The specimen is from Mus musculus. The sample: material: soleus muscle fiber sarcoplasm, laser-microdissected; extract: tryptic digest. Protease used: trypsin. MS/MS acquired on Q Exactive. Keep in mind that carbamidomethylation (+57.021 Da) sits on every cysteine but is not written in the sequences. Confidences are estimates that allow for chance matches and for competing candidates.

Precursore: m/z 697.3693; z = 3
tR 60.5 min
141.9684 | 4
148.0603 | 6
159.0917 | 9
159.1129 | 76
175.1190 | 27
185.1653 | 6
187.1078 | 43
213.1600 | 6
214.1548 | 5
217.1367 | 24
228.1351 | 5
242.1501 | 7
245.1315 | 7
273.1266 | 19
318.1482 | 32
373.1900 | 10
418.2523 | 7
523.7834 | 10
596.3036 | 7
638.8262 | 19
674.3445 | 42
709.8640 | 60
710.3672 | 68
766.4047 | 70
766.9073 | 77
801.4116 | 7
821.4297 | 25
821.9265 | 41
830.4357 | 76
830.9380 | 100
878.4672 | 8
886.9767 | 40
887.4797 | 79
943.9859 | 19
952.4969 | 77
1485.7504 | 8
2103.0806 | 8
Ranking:
1. SVMLQIAATELEKEESRR | confident
Modified residues: none
Monoisotopic mass: 2089.0838 Da
Precursor error: +1.1 ppm
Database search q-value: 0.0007
Protein: Troponin I, fast skeletal muscle (Tnni2, P13412)
Taxon: Mus musculus
Precursor neutral mass: 2089.086 Da
Peak identities: a2 at 159.1129; y1 at 175.1190; b2 at 187.1078; internal LQ-CO at 214.1548; internal ML-CO at 217.1367; internal LQ at 242.1501; internal ML at 245.1315; b3 at 318.1482; internal MLQ at 373.1900; y3 at 418.2523; y8++ at 523.7834; y10++ at 638.8262; y11++ at 674.3445; y12++ at 709.8640; y12++ iso1 at 710.3672; y13++ at 766.4047; y13++ iso1 at 766.9073; y14-H2O++ at 821.4297; y14-NH3++ at 821.9265; y14++ at 830.4357; y14++ iso1 at 830.9380; y15-NH3++ at 878.4672; y15++ at 886.9767; y15++ iso1 at 887.4797; y16-NH3++ at 943.9859; y16++ at 952.4969